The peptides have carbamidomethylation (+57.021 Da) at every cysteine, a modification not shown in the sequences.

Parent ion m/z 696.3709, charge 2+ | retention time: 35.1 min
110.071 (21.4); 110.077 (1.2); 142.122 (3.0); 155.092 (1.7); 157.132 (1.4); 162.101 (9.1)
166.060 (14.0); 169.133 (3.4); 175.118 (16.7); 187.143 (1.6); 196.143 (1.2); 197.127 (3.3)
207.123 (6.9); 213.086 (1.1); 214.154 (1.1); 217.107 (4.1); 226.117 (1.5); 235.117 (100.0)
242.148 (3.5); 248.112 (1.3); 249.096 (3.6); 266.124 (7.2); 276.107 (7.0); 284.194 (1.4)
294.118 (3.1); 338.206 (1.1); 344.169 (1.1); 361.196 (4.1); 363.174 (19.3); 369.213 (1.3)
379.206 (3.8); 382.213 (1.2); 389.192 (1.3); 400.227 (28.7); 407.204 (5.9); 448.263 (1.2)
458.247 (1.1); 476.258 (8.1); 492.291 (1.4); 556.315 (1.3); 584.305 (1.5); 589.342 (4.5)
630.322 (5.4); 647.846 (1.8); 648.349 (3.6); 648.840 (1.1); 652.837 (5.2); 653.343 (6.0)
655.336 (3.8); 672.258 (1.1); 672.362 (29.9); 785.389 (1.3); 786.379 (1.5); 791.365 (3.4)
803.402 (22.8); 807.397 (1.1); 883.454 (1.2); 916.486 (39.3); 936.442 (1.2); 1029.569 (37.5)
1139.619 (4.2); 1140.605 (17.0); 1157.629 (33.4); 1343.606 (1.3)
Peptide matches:
  PHQIIMPSAIER (likely)
  PHQIIMSPAIER (long shot)
Different peptides fit this precursor.
Measured neutral mass: 1390.727 Da
Marked peaks for the first candidate: {"imm. H": 110.07, "y1": 175.12, "a2": 207.12, "int QI-CO": 214.15, "b2-H2O": 217.11, "b2": 235.12, "int QI": 242.15, "int HQ": 266.12, "b3": 363.17, "int PSAI": 369.21, "int HQI": 379.21, "a4": 448.26, "b4-H2O": 458.25, "b4": 476.26, "int HQII": 492.29, "b5": 589.34, "y11(2+)": 647.85, "y6-NH3": 655.34, "y6": 672.36, "y7-H2O": 785.39, "y7-NH3": 786.38, "y7": 803.40, "y8": 916.49, "y9": 1029.57, "y10-H2O": 1139.62, "y10-NH3": 1140.61, "y10": 1157.63}

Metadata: The sample analysed here came from Homo sapiens. Digestion: trypsin. The technique used to fragment the peptides was HCD.